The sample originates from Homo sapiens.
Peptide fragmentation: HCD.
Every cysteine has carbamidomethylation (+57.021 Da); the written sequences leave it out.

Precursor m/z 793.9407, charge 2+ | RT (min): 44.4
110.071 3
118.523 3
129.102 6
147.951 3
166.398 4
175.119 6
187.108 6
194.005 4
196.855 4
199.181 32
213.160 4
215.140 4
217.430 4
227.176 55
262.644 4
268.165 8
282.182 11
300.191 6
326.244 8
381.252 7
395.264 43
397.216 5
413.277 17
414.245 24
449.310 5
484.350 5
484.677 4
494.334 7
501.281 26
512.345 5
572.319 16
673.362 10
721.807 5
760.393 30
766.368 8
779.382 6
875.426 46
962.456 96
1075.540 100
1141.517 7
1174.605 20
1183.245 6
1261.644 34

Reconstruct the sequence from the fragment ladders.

Precursor at m/z 793.9407 and 2+, hence neutral mass 1585.867 Da.

The y series is read from the C-terminus and starts from water plus a proton (19.018):
y1 175.119: +156.101 = R
y(n) 414.245: +239.126 = residues not identified by this step
y(n) 501.281: +87.036 = S
y(n) 572.319: +71.038 = A
y(n) 673.362: +101.043 = T
y(n) 760.393: +87.031 = S
y(n) 875.426: +115.033 = D
y(n) 962.456: +87.030 = S
y(n) 1075.540: +113.084 = L/I
y(n) 1174.605: +99.065 = V
y(n) 1261.644: +87.039 = S
From the last y ion up to MH+: 325.23 = residues not identified by this step

b series, N-terminal end first, starting from the mass of a proton (1.007):
b2 227.176: +226.169 = possibly L/I + L/I
b3 326.244: +99.068 = V
b4 413.277: +87.033 = S
b5 512.345: +99.068 = V

The steps fix <gap 226.169>VSVLSDSTAS<gap 239.126>R, where a mass stands for residues that they leave open. L stands for leucine or isoleucine, which have the same mass.

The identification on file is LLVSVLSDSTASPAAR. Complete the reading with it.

226.169 = LL (calculated 226.168)
239.126 = PAA (calculated 239.127)
Calculated mass 1585.868 Da; observed 1585.867 Da.

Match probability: 0.99
Interpreted peaks: 175.119 [y1]; 414.245 [y4]; 501.281 [y5]; 572.319 [y6]; 673.362 [y7]; 760.393 [y8]; 875.426 [y9]; 962.456 [y10]; 1075.540 [y11]; 1174.605 [y12]; 1261.644 [y13]; 227.176 [b2]; 326.244 [b3]; 413.277 [b4]; 512.345 [b5]; 397.216 [y4-NH3]; 395.264 [b4-H2O]; 494.334 [b5-H2O]; 199.181 [a2]; 484.350 [a5]; 187.108 [int(VS)]; 213.160 [int(LV)]; 282.182 [int(LVS-H2O)]; 300.191 [int(LVS)]